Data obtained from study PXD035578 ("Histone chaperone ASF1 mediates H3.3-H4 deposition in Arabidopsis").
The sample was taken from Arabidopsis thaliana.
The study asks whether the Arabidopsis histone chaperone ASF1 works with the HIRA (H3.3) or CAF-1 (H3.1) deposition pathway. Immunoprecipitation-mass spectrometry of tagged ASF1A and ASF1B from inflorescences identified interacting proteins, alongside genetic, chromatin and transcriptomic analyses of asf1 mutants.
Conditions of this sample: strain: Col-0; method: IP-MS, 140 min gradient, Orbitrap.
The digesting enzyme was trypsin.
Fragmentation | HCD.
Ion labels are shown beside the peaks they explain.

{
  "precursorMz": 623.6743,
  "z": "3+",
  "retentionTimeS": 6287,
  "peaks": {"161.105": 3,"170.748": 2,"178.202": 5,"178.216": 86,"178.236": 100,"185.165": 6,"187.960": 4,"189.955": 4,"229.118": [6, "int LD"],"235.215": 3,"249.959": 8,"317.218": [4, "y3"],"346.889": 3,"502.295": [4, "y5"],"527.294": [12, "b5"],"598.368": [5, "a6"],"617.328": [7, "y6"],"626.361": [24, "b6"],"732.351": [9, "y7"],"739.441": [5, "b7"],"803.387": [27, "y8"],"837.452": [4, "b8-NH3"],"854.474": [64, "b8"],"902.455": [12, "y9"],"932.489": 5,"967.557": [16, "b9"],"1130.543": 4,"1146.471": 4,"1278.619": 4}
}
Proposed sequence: RLDAAVLDLVADDGQGIK 99%
Formula: C80H137N23O28
Precursor error: +0.4 ppm
Explained intensity: 45%
Bond coverage: 10 of 17
Precursor neutral mass: 1868.001 Da
Cleavage: one end was not made by the enzyme